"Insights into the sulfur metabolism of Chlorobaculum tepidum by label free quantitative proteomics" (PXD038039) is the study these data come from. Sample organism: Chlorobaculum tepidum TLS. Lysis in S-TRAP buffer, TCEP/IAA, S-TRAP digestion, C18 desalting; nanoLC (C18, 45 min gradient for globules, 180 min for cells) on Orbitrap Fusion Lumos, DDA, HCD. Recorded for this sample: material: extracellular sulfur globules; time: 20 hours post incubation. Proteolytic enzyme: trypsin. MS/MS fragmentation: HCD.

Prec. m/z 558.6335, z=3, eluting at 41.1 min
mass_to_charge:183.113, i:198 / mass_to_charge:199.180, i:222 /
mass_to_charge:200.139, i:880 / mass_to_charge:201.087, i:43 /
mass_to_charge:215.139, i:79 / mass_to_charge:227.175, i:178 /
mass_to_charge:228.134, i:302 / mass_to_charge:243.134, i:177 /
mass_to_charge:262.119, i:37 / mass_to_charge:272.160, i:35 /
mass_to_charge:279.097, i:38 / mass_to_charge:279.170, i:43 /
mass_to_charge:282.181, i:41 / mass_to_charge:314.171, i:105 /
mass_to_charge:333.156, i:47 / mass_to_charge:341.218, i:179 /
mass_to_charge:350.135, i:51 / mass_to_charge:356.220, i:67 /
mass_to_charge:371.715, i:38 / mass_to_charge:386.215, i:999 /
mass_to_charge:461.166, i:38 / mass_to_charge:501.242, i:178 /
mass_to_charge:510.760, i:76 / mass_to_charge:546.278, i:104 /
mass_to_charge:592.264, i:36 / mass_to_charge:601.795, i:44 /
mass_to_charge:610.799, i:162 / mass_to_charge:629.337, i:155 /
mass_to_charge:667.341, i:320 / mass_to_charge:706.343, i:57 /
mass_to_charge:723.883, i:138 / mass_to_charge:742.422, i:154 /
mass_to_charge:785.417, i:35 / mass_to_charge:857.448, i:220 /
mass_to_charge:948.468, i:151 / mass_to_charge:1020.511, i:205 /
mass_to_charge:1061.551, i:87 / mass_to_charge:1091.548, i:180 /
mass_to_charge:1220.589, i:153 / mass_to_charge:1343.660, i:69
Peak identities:
| m/z | ion |
|---|---|
| 199.180 | int. LI-CO |
| 200.139 | a2 |
| 201.087 | int. EA |
| 215.139 | int. LE-CO |
| 227.175 | int. LI |
| 228.134 | b2 |
| 243.134 | int. LE |
| 279.097 | int. YD |
| 314.171 | int. LEA |
| 341.218 | b3 |
| 350.135 | int. AYD |
| 356.220 | int. ILE |
| 371.715 | y6²⁺ |
| 386.215 | y3 |
| 501.242 | y4 |
| 510.760 | y8²⁺ |
| 546.278 | y9²⁺ |
| 601.795 | y10-H2O²⁺ |
| 610.799 | y10²⁺ |
| 629.337 | y5 |
| 667.341 | y11²⁺ |
| 723.883 | y12²⁺ |
| 742.422 | y6 |
| 857.448 | y7 |
| 1020.511 | y8 |
| 1091.548 | y9 |
| 1220.589 | y10 |
Matches:
1. NLILEAYDLKDPNR (prob. 99%)
Formula: C74H120N20O24 | Share of listed intensity explained: 86% | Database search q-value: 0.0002 | Protein match: DUF4136 domain-containing protein (CT1157, Q8KD97) | Location: 156-169 | Taxon: Chlorobaculum tepidum | Observed mass: 1672.879 Da | Order taken from the database: N1-L2, P12-R14